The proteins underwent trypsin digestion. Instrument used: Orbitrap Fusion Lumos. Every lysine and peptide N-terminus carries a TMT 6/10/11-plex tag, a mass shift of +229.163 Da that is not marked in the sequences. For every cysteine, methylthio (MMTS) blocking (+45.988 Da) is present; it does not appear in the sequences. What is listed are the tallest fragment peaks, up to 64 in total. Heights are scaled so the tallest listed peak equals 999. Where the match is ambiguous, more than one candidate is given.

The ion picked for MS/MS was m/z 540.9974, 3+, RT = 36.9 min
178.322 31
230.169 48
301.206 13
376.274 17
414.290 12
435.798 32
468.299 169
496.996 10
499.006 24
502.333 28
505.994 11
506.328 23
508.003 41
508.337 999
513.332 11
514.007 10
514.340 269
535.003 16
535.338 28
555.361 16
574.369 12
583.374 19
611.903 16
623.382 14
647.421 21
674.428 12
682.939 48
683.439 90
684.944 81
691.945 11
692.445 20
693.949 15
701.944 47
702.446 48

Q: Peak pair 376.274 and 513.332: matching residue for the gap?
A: Peak-to-peak difference 137.058; matches histidine (H), residue mass 137.059.

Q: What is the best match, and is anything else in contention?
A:
- ALLGS(ph)KHK (prob. 0.99)

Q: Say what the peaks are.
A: whole tag 230.169, b1 301.206, y1 376.274, b2 414.290, y3^2 435.798, precursor-98^3 508.337, y2 513.332, y6-98^2 555.361, b7-98^2 574.369, y7-98^2 611.903

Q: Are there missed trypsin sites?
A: 1 (after K6).

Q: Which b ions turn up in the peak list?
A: b1 and b2.

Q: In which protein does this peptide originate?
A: Troponin I, slow skeletal muscle (Tnni1, Q9WUZ5), residues 126 to 133; the same sequence is also encoded elsewhere (other genes: 1).